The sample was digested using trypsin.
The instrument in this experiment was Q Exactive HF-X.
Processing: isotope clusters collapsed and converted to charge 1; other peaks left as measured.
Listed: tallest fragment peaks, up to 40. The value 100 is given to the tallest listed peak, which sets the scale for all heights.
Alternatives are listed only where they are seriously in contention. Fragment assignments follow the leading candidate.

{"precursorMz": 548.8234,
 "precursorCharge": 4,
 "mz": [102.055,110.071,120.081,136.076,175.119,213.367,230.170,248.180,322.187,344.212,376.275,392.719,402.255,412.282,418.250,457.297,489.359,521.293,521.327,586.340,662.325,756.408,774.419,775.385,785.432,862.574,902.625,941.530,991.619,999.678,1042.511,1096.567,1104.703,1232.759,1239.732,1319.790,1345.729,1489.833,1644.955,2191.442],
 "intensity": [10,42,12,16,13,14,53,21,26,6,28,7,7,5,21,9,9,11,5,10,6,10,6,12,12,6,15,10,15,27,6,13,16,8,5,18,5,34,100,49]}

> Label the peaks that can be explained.
102.06 (E immonium) | 230.17 (tag ion) | 344.21 (b1) | 376.28 (y1) | 457.30 (b2) | 586.34 (b3) | 756.41 (b5-H2O) | 774.42 (b5) | 862.57 (y3) | 991.62 (y4) | 1104.70 (y5) | 1232.76 (y6) | 1319.79 (y7)

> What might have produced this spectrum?
(+229.16)-NLESTVSQIEK(+229.16)EK(+229.16)
Conf.: very strong, 99%

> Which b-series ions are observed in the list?
b1, b2, b3 and b5.

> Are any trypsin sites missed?
Cleavage was missed after K11, for a total of 1.